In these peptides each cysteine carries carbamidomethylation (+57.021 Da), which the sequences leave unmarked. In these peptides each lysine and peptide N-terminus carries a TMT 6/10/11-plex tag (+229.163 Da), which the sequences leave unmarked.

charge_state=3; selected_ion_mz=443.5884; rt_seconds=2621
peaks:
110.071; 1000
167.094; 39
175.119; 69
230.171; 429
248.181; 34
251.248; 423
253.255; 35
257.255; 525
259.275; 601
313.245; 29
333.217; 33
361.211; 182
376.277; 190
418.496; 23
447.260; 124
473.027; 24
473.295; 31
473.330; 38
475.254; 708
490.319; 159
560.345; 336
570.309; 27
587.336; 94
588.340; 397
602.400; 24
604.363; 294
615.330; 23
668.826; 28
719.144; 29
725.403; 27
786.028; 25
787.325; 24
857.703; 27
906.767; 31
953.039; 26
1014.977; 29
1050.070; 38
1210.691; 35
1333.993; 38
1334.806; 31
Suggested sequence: MNLHNNK, 99%
PTMs: only the fixed ones
Chemical formula: C51[13C]8H99N15[15N]2O15S
Theoretical neutral mass: 1327.7436 Da
Mass error: -0.2 ppm
Explained intensity: 64%
Bond coverage: 6 of 6
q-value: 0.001
Observed mass: 1327.743 Da
Stretches of unproven order: none
Explained peaks: 110.071 Imm-H, 230.171 intact tag, 333.217 a1, 361.211 b1, 376.277 y1, 447.260 a2, 473.295 y2-NH3, 475.254 b2, 490.319 y2, 560.345 a3, 587.336 y3-NH3, 588.340 b3, 604.363 y3, 725.403 b4

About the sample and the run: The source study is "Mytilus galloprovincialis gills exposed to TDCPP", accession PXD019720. The sample material stems from Mytilus galloprovincialis. Experimental condition: run type: fraction series; material: gills; mixed conditions: control, solvent control (acetone) and TDCPP 10 µg/L at 7 and 28 days; extract: high pH reversed-phase peptide fraction; fraction: fraction 6. Protease for the digest: trypsin. Spectra were acquired on LTQ Orbitrap Elite.